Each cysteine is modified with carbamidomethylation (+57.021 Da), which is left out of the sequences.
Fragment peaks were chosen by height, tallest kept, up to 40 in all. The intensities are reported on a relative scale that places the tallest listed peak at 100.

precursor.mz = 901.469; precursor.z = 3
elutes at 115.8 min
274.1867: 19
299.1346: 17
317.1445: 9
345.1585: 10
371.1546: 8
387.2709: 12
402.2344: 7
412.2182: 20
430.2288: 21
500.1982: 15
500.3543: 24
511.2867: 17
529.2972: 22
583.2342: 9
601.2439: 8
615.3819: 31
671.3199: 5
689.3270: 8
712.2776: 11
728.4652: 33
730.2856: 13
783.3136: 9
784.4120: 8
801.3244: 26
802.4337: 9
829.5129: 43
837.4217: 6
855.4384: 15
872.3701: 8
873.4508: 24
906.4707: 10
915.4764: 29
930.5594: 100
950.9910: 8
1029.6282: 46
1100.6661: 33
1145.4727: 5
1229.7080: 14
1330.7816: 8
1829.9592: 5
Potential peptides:
  SASALVCLAPGSEETEAVTTIDLLVR, 99%
Modified residues: only the fixed ones | Formula: C115H196N30O42S | Monoisotopic mass: 2701.3844 Da | Backbone bonds with an ion: 16 of 25 | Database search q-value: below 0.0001 | From protein: Protein/nucleic acid deglycase 3 (yajL, Q46948) | Residues the ladder does not order: S1-A4, P10-T15, V25-R26
Ion assignments:
930.5594: y8
1029.6282: y9
829.5129: y7
728.4652: y6
1100.6661: y10
615.3819: y5
915.4764: y17++
500.3543: y4
873.4508: b9
529.2972: b6
430.2288: b5
412.2182: b5-H2O
274.1867: y2
511.2867: b6-H2O
299.1346: b4-H2O
855.4384: b9-H2O
500.1982: internal-PGSEE
1229.7080: y11
387.2709: y3
345.1585: internal-CLA
906.4707: y17-H2O++
317.1445: b4
950.9910: y18++
371.1546: internal-PGSE
689.3270: b7
601.2439: internal-PGSEET
402.2344: a5
671.3199: b7-H2O
1829.9592: y17

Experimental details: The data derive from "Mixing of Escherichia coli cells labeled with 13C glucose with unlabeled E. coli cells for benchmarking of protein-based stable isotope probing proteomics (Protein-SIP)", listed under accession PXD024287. Taxon: Escherichia coli. The sample: strain: K-12; material: cell pellet; medium: M9 minimal medium with glucose. The peptides come from proteins digested with trypsin. The fragmentation method was HCD, and the measurements were made on Q Exactive Plus.